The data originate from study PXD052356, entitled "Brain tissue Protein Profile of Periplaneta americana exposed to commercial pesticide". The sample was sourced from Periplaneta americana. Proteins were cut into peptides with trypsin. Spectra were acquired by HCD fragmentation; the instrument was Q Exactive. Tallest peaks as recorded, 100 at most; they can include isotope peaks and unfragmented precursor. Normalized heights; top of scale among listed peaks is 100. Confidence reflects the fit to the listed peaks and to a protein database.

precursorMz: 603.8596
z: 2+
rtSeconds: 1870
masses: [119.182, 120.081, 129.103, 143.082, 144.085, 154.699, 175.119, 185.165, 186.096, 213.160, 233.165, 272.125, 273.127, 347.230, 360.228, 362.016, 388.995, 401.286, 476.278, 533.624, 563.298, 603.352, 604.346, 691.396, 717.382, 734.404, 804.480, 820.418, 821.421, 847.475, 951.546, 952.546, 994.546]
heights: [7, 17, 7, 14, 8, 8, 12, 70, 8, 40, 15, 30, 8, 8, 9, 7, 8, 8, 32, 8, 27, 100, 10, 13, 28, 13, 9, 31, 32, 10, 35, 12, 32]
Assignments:
- 120.081: imm F
- 129.103: y1-H2O
- 185.165: a2
- 213.160: b2
- 347.230: y3
- 360.228: b3
- 563.298: y5
- 717.382: y6-NH3
- 734.404: y6
- 847.475: y7
- 994.546: y8
Proposed sequence: VIFIK(+43.01)TDVTK [90%]
Formula: C56H95N13O16
Precursor error: +2.2 ppm
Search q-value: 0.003
Protein's organism: Periplaneta americana
Observed mass: 1205.705 Da
Order taken from the database: V1-I2, T6-D7, V8-K10